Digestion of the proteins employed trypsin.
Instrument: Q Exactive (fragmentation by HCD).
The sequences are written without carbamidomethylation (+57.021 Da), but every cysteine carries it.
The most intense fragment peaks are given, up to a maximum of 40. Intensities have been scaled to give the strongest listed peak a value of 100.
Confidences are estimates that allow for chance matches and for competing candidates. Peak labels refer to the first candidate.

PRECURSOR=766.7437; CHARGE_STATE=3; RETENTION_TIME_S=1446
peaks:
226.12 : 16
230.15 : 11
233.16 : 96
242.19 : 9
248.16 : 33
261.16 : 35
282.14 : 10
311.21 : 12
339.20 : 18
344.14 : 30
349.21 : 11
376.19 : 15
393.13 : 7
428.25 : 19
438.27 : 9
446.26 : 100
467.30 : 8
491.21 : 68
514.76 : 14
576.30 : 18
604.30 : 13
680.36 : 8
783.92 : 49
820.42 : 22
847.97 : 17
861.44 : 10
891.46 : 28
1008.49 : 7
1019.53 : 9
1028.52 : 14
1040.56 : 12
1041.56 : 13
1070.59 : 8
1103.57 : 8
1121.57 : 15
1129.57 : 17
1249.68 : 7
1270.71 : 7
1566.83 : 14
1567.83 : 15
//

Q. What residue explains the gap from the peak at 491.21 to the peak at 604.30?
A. Gap: 113.09 | Match: leucine or isoleucine (L/I) | Residue mass: 113.08

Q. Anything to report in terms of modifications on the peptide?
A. No modification to report.

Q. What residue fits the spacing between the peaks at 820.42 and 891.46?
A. Difference 71.04, in line with alanine (A) (residue mass 71.04).

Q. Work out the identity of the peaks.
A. 226.12 is int. PGA; 230.15 is y2-H2O; 233.16 is a2; 242.19 is int. IK; 248.16 is y2; 261.16 is b2; 339.20 is int. PGAI; 344.14 is int. IDD; 349.21 is y3; 376.19 is b3; 428.25 is y4-H2O; 438.27 is int. PGAIV; 446.26 is y4; 491.21 is b4; 514.76 is y9++; 576.30 is a5; 604.30 is b5; 783.92 is y15++; 820.42 is y7; 847.97 is y16++; 861.44 is b16-H2O++; 891.46 is y8; 1019.53 is y19++; 1028.52 is y9; 1070.59 is b10; 1129.57 is y10; 1270.71 is b12; 1566.83 is y15; 1567.83 is y15 13C

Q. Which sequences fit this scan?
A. FIDDIKPGAIVTHACTIPTTK (prob. 99%)

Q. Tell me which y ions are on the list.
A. y2, y3, y4, y7, y8, y9, y10, y15, y16 and y19.

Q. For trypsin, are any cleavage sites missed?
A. It has none.

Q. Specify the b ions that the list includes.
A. b2, b3, b4, b5, b10 and b12.

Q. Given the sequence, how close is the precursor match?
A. Theory gives m/z 766.7436; the error is then +0.1 ppm.